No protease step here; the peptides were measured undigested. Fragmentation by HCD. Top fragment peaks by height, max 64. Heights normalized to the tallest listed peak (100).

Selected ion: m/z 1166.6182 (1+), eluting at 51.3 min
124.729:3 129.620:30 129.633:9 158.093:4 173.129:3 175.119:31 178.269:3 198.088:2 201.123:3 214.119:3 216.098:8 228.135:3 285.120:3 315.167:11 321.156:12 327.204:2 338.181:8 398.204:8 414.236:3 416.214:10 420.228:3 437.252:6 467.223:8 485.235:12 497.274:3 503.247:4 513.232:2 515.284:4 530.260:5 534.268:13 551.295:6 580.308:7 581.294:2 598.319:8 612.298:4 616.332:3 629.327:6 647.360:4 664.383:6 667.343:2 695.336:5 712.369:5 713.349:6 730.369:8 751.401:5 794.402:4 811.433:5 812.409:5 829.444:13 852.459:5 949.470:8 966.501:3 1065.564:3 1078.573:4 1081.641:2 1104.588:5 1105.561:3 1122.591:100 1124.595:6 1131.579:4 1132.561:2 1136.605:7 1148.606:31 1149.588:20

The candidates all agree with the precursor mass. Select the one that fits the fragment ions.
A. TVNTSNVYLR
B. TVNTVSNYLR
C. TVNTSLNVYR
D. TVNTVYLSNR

Candidate C.

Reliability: firm
Annotation:
| m/z | ion |
|---|---|
| 173.129 | a_2 |
| 175.119 | y_1 |
| 198.088 | internal NT-H2O |
| 201.123 | b_2 |
| 214.119 | internal VN |
| 216.098 | internal NT |
| 228.135 | internal LN |
| 315.167 | b_3 |
| 327.204 | internal LNV |
| 338.181 | y_2 |
| 414.236 | internal SLNV |
| 416.214 | b_4 |
| 437.252 | y_3 |
| 485.235 | b_5-H2O |
| 503.247 | b_5 |
| 551.295 | y_4 |
| 598.319 | b_6-H2O |
| 616.332 | b_6 |
| 647.360 | y_5-NH3 |
| 664.383 | y_5 |
| 712.369 | b_7-H2O |
| 713.349 | b_7-NH3 |
| 730.369 | b_7 |
| 751.401 | y_6 |
| 811.433 | b_8-H2O |
| 812.409 | b_8-NH3 |
| 829.444 | b_8 |
| 852.459 | y_7 |
| 949.470 | y_8-NH3 |
| 966.501 | y_8 |
| 1065.564 | y_9 |
| 1148.606 | prec-H2O |
| 1149.588 | prec-NH3 |